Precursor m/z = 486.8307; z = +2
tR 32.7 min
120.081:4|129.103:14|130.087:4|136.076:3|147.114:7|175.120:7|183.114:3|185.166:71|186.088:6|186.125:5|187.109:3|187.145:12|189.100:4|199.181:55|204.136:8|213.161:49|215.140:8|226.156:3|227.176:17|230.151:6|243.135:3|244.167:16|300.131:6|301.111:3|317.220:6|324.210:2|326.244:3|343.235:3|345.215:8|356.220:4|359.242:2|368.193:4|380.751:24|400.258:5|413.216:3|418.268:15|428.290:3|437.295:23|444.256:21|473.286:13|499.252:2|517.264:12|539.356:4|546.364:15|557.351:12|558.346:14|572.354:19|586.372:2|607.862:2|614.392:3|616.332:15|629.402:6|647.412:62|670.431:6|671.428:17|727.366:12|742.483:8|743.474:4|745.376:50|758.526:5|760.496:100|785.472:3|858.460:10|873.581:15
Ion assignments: 147.11 -> y1 +K | 204.14 -> y2 +G | 317.22 -> y3 +L | 418.27 -> y4 +T | 546.36 -> y5 +K | 647.41 -> y6 +T | 324.21 -> y6^2+ | 760.50 -> y7 +I | 380.75 -> y7^2+ | 873.58 -> y8 +L | 437.30 -> y8^2+ | 213.16 -> b2 +VL | 326.24 -> b3 +I | 129.10 -> y1-H2O | 130.09 -> y1-NH3 | 186.13 -> y2-H2O | 187.11 -> y2-NH3 | 400.26 -> y4-H2O | 629.40 -> y6-H2O | 742.48 -> y7-H2O | 743.47 -> y7-NH3 | 428.29 -> y8-H2O^2+ | 185.17 -> a2 | 187.15 -> internal IT-CO | 199.18 -> internal LI-CO | 215.14 -> internal IT | 227.18 -> internal LI | 230.15 -> internal TK | 343.24 -> internal ITK
Sequences that fit:
  VLITKTLGK (prob. 99%)
Chemical formula: C45H85N11O12
Calculated mass: 971.6379 Da
Precursor error: +9.2 ppm
Order not fixed by the main ion series: none

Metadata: The origin of the sample is Homo sapiens. Enzyme: trypsin. Fragmentation type: HCD.